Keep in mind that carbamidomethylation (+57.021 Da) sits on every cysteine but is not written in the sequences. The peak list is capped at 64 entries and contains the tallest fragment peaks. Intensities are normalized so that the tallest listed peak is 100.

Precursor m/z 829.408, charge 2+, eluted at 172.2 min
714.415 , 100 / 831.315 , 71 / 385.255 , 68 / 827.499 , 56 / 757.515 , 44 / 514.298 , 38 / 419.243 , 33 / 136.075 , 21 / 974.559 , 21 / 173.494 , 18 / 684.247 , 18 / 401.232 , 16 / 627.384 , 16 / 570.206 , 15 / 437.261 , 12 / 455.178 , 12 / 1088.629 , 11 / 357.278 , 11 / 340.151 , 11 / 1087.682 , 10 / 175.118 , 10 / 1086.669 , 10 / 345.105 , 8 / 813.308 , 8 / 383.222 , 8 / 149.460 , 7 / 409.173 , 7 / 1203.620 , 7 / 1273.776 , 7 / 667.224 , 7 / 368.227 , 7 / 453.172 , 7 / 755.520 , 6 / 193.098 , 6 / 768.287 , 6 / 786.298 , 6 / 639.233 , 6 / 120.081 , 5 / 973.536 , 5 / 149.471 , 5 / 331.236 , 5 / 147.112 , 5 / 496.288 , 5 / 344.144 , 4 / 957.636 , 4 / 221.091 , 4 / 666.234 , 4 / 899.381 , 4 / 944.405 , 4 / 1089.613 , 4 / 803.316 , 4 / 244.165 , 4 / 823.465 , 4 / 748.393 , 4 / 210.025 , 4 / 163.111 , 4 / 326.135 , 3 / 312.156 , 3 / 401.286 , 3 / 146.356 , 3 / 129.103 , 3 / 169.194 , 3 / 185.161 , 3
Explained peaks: y1 (175.118); y3 (385.255); y4 (514.298); y5 (627.384); y6 (714.415); y7 (827.499); y8 (974.559); b3 (340.151); b4 (455.178); b5 (570.206); b6 (684.247); b7 (831.315); b8 (944.405); y3-NH3 (368.227); y4-H2O (496.288); b6-H2O (666.234); b6-NH3 (667.224); b7-H2O (813.308); a3 (312.156); a7 (803.316); internal DLD (344.144); internal DDN (345.105); imm(F) (120.081)
Top hit: [-17.0265]-QDLDDNFISLEPLR
ID confidence: secure, 99%
Alternatives: none in contention
Calculated mass: 1656.7995 Da; Share of listed intensity explained: 60%; Bond coverage: 10 of 13; From protein: Antiviral innate immune response effector IFIT1 (Ifit1, Q64282); Organism: Mus musculus; Order not fixed by the main ion series: Q1-L3, P12-L13

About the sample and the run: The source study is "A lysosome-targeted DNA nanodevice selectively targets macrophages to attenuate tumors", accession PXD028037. In terms of species, the sample is from Mus musculus. Peptides were produced with trypsin as the protease. Which instrument and fragmentation? Orbitrap Fusion Lumos and HCD.